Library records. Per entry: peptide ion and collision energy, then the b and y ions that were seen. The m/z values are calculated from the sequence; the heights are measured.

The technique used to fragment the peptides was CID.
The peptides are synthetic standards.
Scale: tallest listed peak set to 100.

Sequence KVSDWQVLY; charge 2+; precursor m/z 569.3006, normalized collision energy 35
[182.081, 25] y1
[215.618, 1] b4 2+
[228.171, 1] b2
[295.165, 27] y2
[308.658, 1] b5 2+
[315.203, 2] b3
[372.687, 2] b6 2+
[394.234, 6] y3
[422.222, 18] b7 2+
[430.230, 5] b4
[478.764, 59] b8 2+
[522.292, 8] y4
[616.309, 13] b5
[708.372, 3] y5
[744.367, 18] b6
[823.398, 1] y6
[843.436, 81] b7
[910.430, 2] y7
[956.520, 100] b8
[1009.499, 1] y8

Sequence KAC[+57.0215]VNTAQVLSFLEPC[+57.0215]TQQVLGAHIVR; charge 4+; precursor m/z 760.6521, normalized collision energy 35
[218.134, 1] y6 3+
[230.123, 1] b4 2+
[255.829, 1] y7 3+
[274.187, 1] y2
[287.144, 1] b5 2+
[288.852, 1] y8 3+
[298.187, 1] y5 2+
[331.538, 1] y9 3+
[360.170, 1] b3
[373.187, 2] b7 2+
[374.224, 1] y10 3+
[383.240, 1] y7 2+
[387.271, 1] y3
[437.216, 2] b8 2+
[459.238, 2] b4
[461.250, 1] y12 3+
[486.750, 5] b9 2+
[493.601, 5] y13 3+
[524.330, 2] y4
[536.616, 2] y14 3+
[543.292, 8] b10 2+
[573.281, 3] b5
[574.310, 2] y15 3+
[586.808, 8] b11 2+
[595.367, 3] y5
[611.357, 3] y11 2+
[623.333, 5] y16 3+
[652.344, 9] y17 3+
[652.389, 9] y6
[660.342, 12] b12 2+
[674.329, 6] b6
[691.372, 3] y12 2+
[716.884, 18] b13 2+
[739.898, 100] y13 2+
[745.366, 11] b7
[765.473, 2] y7
[765.747, 2] y20 3+
[781.406, 27] b14 2+
[789.427, 2] y21 3+
[804.420, 50] y14 2+
[829.932, 2] b15 2+
[860.962, 54] y15 2+
[861.123, 54] y23 3+
[864.541, 3] y8
[873.425, 6] b8
[885.112, 4] b24 3+
[894.146, 3] y24 3+
[922.807, 3] b25 3+
[934.496, 28] y16 2+
[947.490, 4] y25 3+
[955.830, 4] b26 3+
[960.471, 1] b17 2+
[971.169, 6] y26 3+
[972.493, 7] b9
[978.012, 43] y17 2+
[992.600, 3] y9
[1024.501, 2] b18 2+
[1034.554, 14] y18 2+
[1084.088, 4] y19 2+
[1085.577, 4] b10
[1088.530, 2] b19 2+
[1120.659, 1] y10
[1148.118, 1] y20 2+
[1172.609, 2] b11
[1183.636, 1] y21 2+
[1194.606, 1] b21 2+
[1221.706, 1] y11
[1258.635, 2] b23 2+
[1319.678, 1] b12
[1327.165, 1] b24 2+
[1340.716, 1] y24 2+
[1381.737, 1] y12
[1383.707, 1] b25 2+
[1432.762, 1] b13
[1433.241, 1] b26 2+
[1478.790, 1] y13
[1561.804, 1] b14

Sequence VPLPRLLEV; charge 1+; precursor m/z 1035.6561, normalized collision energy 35
[310.213, 1] b3
[360.213, 1] y3
[407.265, 1] b4
[473.297, 1] y4
[563.366, 9] b5
[629.398, 1] y5
[676.450, 4] b6
[726.451, 21] y6
[789.535, 9] b7
[839.535, 6] y7
[918.577, 53] b8
[936.588, 100] y8

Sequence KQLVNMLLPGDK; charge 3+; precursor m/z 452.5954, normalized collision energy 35
[129.084, 2] b2 2+
[131.574, 1] y2 2+
[147.113, 1] y1
[208.611, 10] y4 2+
[235.160, 1] b4 2+
[257.161, 1] b2
[262.140, 1] y2
[265.153, 9] y5 2+
[292.182, 4] b5 2+
[319.161, 2] y3
[321.695, 8] y6 2+
[357.702, 15] b6 2+
[370.245, 2] b3
[387.215, 6] y7 2+
[414.244, 84] b7 2+
[416.214, 98] y4
[444.236, 5] y8 2+
[469.313, 8] b4
[470.786, 51] b8 2+
[493.771, 2] y9 2+
[519.312, 2] b9 2+
[529.298, 100] y5
[547.823, 1] b10 2+
[550.313, 1] y10 2+
[583.356, 16] b5
[605.337, 1] b11 2+
[614.342, 2] y11 2+
[642.382, 27] y6
[714.397, 29] b6
[773.423, 3] y7
[827.481, 13] b7
[887.466, 1] y8
[940.565, 3] b8

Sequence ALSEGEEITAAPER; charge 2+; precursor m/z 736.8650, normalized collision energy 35
[272.160, 1] b3
[304.162, 1] y2
[401.203, 100] b4
[401.214, 100] y3
[458.225, 1] b5
[472.251, 87] y4
[508.256, 1] y9 2+
[536.767, 1] y10 2+
[543.289, 33] y5
[587.267, 6] b6
[601.288, 3] y11 2+
[644.336, 64] y6
[644.804, 64] y12 2+
[716.310, 10] b7
[757.420, 18] y7
[829.394, 22] b8
[886.463, 15] y8
[930.441, 14] b9
[1001.479, 34] b10
[1015.505, 5] y9
[1072.516, 75] b11
[1072.527, 75] y10
[1169.568, 1] b12
[1201.570, 3] y11
[1288.602, 4] y12
[1298.611, 2] b13
[1401.686, 1] y13

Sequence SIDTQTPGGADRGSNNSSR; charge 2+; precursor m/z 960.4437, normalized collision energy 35
[316.150, 1] b3
[349.183, 1] y3
[417.198, 1] b4
[463.226, 1] y4
[496.729, 1] y9 2+
[532.247, 1] y10 2+
[545.257, 1] b5
[577.269, 1] y5
[589.269, 1] y12 2+
[600.286, 1] b12 2+
[637.795, 7] y13 2+
[646.304, 2] b6
[664.301, 1] y6
[672.313, 1] b14 2+
[688.319, 2] y14 2+
[721.322, 9] y7
[729.334, 1] b15 2+
[752.348, 1] y15 2+
[786.356, 1] b16 2+
[800.378, 1] b8
[802.872, 100] y16 2+
[857.400, 1] b9
[860.386, 7] y17 2+
[873.388, 1] b18 2+
[877.423, 14] y8
[916.928, 1] y18 2+
[928.437, 1] b10
[992.450, 1] y9
[1043.464, 2] b11
[1063.488, 1] y10
[1120.509, 1] y11
[1199.565, 2] b12
[1256.587, 1] b13
[1274.583, 1] y13
[1343.619, 1] b14
[1375.631, 1] y14
[1457.661, 1] b15
[1571.704, 1] b16
[1604.737, 1] y16
[1658.736, 1] b17
[1745.769, 1] b18